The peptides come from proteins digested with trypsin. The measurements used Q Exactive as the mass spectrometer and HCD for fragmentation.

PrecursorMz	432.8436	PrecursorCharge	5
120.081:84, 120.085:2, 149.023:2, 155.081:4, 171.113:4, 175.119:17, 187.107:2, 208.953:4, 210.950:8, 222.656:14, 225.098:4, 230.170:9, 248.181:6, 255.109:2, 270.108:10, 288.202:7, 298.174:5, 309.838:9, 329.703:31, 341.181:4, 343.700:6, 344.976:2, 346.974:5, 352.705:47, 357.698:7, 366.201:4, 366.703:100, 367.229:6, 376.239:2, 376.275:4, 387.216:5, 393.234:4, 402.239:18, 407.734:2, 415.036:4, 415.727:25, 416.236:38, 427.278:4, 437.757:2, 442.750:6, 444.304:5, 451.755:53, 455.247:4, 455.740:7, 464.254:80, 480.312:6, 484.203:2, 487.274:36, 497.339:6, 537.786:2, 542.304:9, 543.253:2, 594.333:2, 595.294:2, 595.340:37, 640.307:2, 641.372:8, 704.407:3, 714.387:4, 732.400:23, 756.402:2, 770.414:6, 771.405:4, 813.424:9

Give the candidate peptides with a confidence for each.
[TMT6plex]-HLDHVAALFPGDVDRLR, 0.99

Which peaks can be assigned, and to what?
- imm(F), 120.081
- internal-PG, 155.081
- internal-VA, 171.113
- y1, 175.119
- y3²⁺, 222.656
- tag ion, 230.170
- internal-PGD, 270.108
- y2, 288.202
- b3²⁺, 298.174
- y8³⁺, 309.838
- y5²⁺, 329.703
- b4-H2O²⁺, 357.698
- b4²⁺, 366.703
- b1, 367.229
- y6²⁺, 387.216
- y7²⁺, 415.727
- b5²⁺, 416.236
- y3-NH3, 427.278
- b6-H2O²⁺, 442.750
- y3, 444.304
- b6²⁺, 451.755
- y8-H2O²⁺, 455.247
- y8-NH3²⁺, 455.740
- y8²⁺, 464.254
- b2, 480.312
- internal-PGDVD, 484.203
- b7²⁺, 487.274
- y9²⁺, 537.786
- y4-NH3, 542.304
- y10²⁺, 594.333
- b3, 595.340
- internal-PGDVDR, 640.307
- y5-NH3, 641.372
- a4, 704.407
- b4-H2O, 714.387
- b4, 732.400
- y6-NH3, 756.402
- y7-NH3, 813.424